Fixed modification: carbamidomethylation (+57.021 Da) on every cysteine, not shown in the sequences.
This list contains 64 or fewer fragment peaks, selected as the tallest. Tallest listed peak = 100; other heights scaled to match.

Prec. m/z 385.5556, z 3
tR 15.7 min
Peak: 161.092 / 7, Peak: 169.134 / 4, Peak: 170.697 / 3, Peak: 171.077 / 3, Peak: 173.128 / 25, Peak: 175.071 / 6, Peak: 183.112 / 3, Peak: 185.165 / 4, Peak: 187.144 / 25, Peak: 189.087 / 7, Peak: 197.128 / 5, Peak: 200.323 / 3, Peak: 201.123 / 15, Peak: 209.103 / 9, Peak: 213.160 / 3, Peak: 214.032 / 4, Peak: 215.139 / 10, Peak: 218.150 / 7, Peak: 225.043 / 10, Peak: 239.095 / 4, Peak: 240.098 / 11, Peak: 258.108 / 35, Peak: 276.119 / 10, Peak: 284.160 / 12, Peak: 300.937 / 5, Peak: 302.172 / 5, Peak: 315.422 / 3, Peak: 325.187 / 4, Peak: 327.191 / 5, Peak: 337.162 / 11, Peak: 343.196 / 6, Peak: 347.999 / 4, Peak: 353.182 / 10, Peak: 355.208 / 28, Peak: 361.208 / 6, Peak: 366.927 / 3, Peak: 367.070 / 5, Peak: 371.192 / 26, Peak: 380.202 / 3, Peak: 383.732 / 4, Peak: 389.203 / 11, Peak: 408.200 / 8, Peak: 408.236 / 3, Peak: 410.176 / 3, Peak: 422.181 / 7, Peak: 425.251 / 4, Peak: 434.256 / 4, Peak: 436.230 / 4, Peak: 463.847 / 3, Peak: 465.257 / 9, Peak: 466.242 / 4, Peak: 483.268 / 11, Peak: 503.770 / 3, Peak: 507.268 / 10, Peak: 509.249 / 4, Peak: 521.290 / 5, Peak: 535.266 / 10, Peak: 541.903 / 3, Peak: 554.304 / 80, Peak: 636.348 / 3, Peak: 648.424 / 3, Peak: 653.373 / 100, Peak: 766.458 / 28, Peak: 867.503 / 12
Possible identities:
1. ISSTIVAQHAK (very strong, 99%)
Modifications: none | Formula: C50H87N15O16 | Calculated monoisotopic mass: 1153.6455 Da | Precursor error: -0.5 ppm | Share of listed intensity explained: 81% | Bonds covered: 9 of 10 | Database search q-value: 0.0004 | Neutral mass: 1153.645 Da | Residues the ladder does not order: A10-K11
Explained peaks:
* 161.09 = internal ST-CO
* 171.08 = internal ST-H2O
* 173.13 = a2
* 175.07 = internal SS
* 183.11 = b2-H2O
* 185.17 = internal IV-CO
* 187.14 = internal TI-CO
* 189.09 = internal ST
* 197.13 = internal TI-H2O
* 201.12 = b2
* 209.10 = internal HA
* 213.16 = internal IV
* 215.14 = internal TI
* 218.15 = y2
* 258.11 = internal SST-H2O
* 276.12 = internal SST
* 284.16 = internal STI-H2O
* 302.17 = internal STI
* 327.19 = y6++
* 337.16 = internal AQH
* 355.21 = y3
* 361.21 = a4
* 371.19 = b4-H2O
* 383.73 = y7++
* 389.20 = b4
* 408.20 = internal AQHA
* 425.25 = y8-H2O++
* 434.26 = y8++
* 436.23 = internal VAQH
* 465.26 = y4-H2O
* 466.24 = y4-NH3
* 483.27 = y4
* 521.29 = y10++
* 554.30 = y5
* 636.35 = y6-NH3
* 653.37 = y6
* 766.46 = y7
* 867.50 = y8

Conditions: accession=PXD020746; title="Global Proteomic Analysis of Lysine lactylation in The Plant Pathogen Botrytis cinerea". Recorded for this sample: organism: Botrytis cinerea; strain: B05.10; material: mycelium; genotype: wild type; medium: YEPD; extract: anti-lactyllysine enriched tryptic peptides. Protein digestion was performed with trypsin. Fragmentation: HCD; instrument: Q Exactive HF.